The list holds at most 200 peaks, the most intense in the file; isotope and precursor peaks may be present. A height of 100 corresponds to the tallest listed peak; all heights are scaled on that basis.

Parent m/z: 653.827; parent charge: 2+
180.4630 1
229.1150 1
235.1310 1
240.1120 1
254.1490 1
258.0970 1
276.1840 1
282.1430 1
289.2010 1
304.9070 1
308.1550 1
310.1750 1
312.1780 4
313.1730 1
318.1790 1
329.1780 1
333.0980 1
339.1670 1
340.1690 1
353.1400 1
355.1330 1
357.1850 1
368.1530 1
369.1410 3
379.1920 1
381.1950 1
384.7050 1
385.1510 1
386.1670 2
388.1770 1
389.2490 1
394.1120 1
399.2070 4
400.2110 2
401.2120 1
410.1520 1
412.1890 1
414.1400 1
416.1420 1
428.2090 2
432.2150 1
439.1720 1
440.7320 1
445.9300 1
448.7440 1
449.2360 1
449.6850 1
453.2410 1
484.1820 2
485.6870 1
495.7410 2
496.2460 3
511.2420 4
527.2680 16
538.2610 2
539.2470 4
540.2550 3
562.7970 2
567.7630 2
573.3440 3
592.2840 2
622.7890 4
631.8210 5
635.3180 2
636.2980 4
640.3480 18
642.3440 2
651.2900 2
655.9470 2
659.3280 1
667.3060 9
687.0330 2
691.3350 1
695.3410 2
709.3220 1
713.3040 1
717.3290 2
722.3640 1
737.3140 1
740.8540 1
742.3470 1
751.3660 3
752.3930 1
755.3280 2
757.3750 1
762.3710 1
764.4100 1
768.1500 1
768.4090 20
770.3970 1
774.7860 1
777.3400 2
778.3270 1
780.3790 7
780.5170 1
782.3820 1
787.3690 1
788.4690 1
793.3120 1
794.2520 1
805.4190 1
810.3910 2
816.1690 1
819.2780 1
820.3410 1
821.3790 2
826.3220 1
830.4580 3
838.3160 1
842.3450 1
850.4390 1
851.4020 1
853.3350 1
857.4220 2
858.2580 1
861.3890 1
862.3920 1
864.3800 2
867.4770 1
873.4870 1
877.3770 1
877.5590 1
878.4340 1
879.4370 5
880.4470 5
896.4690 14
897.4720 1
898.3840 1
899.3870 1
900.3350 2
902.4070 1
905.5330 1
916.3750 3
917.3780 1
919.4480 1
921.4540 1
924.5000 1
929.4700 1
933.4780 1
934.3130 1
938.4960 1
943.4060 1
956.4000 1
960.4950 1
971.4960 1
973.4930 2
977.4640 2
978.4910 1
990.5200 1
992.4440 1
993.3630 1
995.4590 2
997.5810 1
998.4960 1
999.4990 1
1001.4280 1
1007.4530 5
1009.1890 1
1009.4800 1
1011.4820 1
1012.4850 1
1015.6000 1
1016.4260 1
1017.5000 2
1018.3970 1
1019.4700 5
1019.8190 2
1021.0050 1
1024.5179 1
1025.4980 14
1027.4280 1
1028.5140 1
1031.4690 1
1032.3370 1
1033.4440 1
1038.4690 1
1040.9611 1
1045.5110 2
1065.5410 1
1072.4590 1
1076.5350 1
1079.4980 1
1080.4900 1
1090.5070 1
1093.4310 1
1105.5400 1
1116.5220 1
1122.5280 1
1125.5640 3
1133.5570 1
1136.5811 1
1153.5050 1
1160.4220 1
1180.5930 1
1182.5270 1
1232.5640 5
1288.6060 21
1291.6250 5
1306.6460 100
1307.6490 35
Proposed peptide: (pyro)-QAVEQQIQSHR, probability 99%
Modifications: cyclisation to pyroglutamate on the N-terminus
Elemental formula: C54H87N19O19
Monoisotopic mass: 1305.6426 Da
Bond coverage: 8 of 10
Protein match: Kinesin-1 heavy chain (KIF5B, P33176)
Location: 699-709
Taxon: Homo sapiens
Observed mass: 1305.639 Da
Order not shown by the fragments: Q1-A2, H10-R11
Peak labels: 254.1490 (a3+), 282.1430 (b3+), 312.1780 (y2+), 368.1530 (EQQ-H2O internal), 381.1950 (y3-H2O+), 384.7050 (y6++), 386.1670 (EQQ internal), 399.2070 (y3+), 400.2110 (y3+ iso1), 401.2120 (y3+ iso2), 448.7440 (y7++), 527.2680 (y4+), 539.2470 (b5+), 540.2550 (b5+ iso1), 562.7970 (y9++), 640.3480 (y5+), 667.3060 (b6+), 752.3930 (a7+), 762.3710 (b7-H2O+), 768.4090 (y6+), 780.3790 (b7+), 879.4370 (y7-NH3+), 880.4470 (y7-NH3+ iso1), 896.4690 (y7+), 897.4720 (y7+ iso1), 977.4640 (b9-H2O+), 995.4590 (b9+), 1025.4980 (y8+), 1306.6460 (p+), 1307.6490 (p+ iso1)

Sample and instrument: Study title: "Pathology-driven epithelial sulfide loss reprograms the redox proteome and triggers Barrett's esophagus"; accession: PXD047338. Sample source (organism): Homo sapiens. The digesting enzyme was trypsin. Acquisition instrument: timsTOF Pro 2.